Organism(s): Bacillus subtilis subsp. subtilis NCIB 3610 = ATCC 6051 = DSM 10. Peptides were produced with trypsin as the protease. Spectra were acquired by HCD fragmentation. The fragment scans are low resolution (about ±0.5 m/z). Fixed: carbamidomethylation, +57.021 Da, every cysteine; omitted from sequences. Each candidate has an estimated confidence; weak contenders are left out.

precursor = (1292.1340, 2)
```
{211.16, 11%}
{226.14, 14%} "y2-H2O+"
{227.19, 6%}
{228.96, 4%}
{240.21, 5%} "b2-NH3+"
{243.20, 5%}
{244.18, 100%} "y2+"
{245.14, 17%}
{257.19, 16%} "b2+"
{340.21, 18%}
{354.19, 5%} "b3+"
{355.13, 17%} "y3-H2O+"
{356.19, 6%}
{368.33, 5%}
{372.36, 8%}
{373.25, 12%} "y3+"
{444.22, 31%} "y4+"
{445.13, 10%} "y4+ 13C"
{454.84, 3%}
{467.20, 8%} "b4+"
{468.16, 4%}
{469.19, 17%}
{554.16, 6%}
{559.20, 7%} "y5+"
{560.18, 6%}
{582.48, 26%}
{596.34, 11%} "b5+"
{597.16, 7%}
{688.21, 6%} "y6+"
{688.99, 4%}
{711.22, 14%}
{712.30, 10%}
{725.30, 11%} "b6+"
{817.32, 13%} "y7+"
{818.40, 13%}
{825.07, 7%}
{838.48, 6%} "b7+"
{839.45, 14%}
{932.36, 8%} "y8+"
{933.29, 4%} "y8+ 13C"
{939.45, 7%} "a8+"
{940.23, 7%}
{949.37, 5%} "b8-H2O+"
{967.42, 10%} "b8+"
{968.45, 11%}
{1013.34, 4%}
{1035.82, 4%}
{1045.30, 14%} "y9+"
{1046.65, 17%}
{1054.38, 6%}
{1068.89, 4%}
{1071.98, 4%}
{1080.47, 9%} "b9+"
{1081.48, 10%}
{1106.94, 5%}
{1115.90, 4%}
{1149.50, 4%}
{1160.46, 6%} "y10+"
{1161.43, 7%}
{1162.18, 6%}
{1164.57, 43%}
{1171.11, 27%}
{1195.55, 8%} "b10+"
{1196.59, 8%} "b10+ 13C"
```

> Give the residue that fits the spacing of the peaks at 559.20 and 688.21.
Peak-to-peak difference 129.01; matches glutamate (E), residue mass 129.04.

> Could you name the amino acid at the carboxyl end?
Lysine [K].

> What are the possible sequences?
KKPLEELELDDLDLDEEDAEPK, probability 99%

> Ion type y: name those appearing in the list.
y2, y3, y4, y5, y6, y7, y8, y9 and y10.

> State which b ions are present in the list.
b2, b3, b4, b5, b6, b7, b8, b9 and b10.